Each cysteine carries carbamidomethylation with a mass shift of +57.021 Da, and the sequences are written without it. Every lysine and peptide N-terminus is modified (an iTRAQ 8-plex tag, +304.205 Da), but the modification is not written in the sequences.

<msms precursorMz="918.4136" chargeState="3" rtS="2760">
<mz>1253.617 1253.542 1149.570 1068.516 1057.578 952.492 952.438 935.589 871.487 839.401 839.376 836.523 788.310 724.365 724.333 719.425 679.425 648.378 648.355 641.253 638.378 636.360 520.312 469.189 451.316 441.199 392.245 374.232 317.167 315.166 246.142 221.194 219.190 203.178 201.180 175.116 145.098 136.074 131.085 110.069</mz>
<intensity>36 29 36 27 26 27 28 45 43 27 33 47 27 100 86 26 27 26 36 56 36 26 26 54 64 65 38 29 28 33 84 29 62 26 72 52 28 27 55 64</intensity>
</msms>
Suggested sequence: SQGAAEADDLTHWDIN(deam)FWSER - 85% or something unlisted - 15%
PTMs: deamidation on N16
Monoisotopic mass: 2752.2672 Da
Mass error: -17.5 ppm
Bonds covered: 7 of 20
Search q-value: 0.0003
Measured neutral mass: 2752.219 Da
Order taken from the database: Q2-A4, A5-H12, W13-D14, F17-E20
Fragment assignments:
m/z 110.069: immonium H
m/z 175.116: y_1+
m/z 392.245: b_1+
m/z 648.355: b_4+
m/z 724.333: y_5+
m/z 839.376: y_6+
m/z 952.438: y_7+
m/z 1253.542: y_9+

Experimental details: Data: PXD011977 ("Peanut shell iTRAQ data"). The sample under study is from Arachis hypogaea. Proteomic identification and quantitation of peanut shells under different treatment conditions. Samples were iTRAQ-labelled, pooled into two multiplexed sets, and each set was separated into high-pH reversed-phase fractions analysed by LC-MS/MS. Sample conditions: run type: fraction series; material: shell; extract: high-pH reversed-phase peptide fraction; itraq channels: mixed treatment conditions. Protein cleavage by trypsin. The spectra were recorded on TripleTOF 5600.